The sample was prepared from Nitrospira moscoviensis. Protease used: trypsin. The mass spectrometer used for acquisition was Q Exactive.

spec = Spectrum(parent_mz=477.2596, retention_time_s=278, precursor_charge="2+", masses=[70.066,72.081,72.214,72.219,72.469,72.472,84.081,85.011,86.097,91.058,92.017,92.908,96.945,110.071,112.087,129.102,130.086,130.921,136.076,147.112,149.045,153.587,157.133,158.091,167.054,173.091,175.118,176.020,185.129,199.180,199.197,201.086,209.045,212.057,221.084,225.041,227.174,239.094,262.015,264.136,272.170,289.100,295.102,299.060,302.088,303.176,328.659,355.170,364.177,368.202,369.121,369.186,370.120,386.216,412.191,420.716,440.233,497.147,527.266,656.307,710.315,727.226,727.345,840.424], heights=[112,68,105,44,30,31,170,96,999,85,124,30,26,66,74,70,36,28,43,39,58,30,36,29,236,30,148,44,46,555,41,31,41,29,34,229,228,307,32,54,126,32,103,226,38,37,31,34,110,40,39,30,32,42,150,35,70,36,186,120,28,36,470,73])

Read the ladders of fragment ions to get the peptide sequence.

The 2+ precursor ion, m/z 477.2596, has neutral mass 952.505 Da.

The y series is read from the C-terminus and starts from water plus a proton (19.018):
y1 175.118: +156.100 = R
y2 303.176: +128.058 = Q
y3 440.233: +137.057 = H
y4 527.266: +87.033 = S
y5 656.307: +129.041 = E
y6 727.345: +71.038 = A
y7 840.424: +113.079 = L/I
Difference between MH+ and the last y ion: 113.09 = L/I

This spectrum was matched to LLAESHQR, which has a computed mass of 952.509 Da. These steps cannot tell L from I.

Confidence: very strong, 99%
Assignments:
* 86.097 = Imm-L/I
* 199.180 = a2
* 727.345 = y6
* 227.174 = b2
* 527.266 = y4
* 175.118 = y1
* 656.307 = y5
* 364.177 = y6²⁺
* 112.087 = Imm-R-NH3
* 840.424 = y7
* 440.233 = y3
* 110.071 = Imm-H
* 264.136 = y4²⁺
* 185.129 = int LA
* 303.176 = y2
* 157.133 = int LA-CO
* 420.716 = y7²⁺
* 355.170 = y6-H2O²⁺
* 328.659 = y5²⁺
* 201.086 = int AE
* 173.091 = int AE-CO
* 158.091 = y1-NH3
* 710.315 = y6-NH3